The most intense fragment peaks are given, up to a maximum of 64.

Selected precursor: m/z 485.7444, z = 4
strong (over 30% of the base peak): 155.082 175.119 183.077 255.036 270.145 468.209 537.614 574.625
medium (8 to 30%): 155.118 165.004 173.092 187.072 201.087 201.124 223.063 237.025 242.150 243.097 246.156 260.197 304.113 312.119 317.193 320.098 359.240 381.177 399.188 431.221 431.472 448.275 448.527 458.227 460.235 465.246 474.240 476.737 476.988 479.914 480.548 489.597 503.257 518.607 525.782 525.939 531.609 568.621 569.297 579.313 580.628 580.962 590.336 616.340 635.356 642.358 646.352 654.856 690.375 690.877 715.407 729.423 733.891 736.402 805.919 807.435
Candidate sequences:
1. EAEGSSAEYKKEIEELK (almost certain)
Modified residues: none; Formula: C83H134N20O33; Theoretical neutral mass: 1938.9422 Da; Mass error: +3.2 ppm; Explained intensity: 30%; Cleavages seen: 8 of 16; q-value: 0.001; Protein match: Nuclear autoantigenic sperm protein (NASP, P49321); Observed mass: 1938.948 Da
Assigned peaks: y14+++ at 537.614; b2-H2O at 183.077; y12+++ at 489.597; y13+++ at 518.607; y12++ at 733.891; a2 at 173.092; y2 at 260.197; y11++ 13C at 690.877; y11++ at 690.375; y15+++ 13C at 580.962; y10++ at 654.856; y14++ at 805.919; y9++ at 590.336; b2 at 201.087; b3-H2O at 312.119; y15+++ at 580.628

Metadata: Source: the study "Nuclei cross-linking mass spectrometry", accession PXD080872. Sample species: Homo sapiens. Recorded for this sample: run type: fraction series; strain: HEK293; material: isolated nuclei; treatment: cross-linked with Azide-A-DSBSO; dose: 4 mM; extract: DBCO-enriched cross-linked peptides. Proteolysis: trypsin. Tandem mass spectra were obtained on Orbitrap Exploris 480 by means of HCD fragmentation.